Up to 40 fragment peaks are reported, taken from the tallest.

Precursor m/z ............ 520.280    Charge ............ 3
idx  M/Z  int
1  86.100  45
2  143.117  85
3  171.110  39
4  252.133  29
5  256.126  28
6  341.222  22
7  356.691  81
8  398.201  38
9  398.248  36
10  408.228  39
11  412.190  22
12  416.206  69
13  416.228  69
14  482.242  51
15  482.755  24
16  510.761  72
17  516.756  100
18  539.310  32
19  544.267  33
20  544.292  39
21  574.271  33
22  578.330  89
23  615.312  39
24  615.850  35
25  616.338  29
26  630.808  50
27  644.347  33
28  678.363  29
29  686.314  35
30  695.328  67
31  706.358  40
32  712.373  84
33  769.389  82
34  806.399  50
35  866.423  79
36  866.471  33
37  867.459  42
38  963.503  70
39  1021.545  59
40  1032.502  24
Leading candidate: GLTGPIGPPGPAGAPGDK
Probability: 0.99
Modifications: none; Formula: C69H111N19O22; Monoisotopic mass: 1557.8151 Da; Explained intensity: 57%; Measured neutral mass: 1557.818 Da; Order taken from the database: G1-L2, G4-I6, G13-A14, P15-K18
Annotation: a2 143.117, b2 171.110, internal GPP 252.133, y8++ 356.691, y4-H2O 398.201, b5-H2O 408.228, y4 416.206, y11++ 482.242, y12++ 510.761, b6 539.310, y6 544.267, b7-H2O 578.330, y7 615.312, y15++ 644.347, y8-NH3 695.328, y8 712.373, y9 769.389, y10 866.423, y11 963.503

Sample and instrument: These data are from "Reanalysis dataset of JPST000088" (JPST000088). Sampled organism(s): Homo sapiens. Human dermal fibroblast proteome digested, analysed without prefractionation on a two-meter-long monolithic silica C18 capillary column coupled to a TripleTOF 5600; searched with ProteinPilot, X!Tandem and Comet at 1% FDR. Digestion of the proteins employed trypsin. Spectrometer: TripleTOF 5600.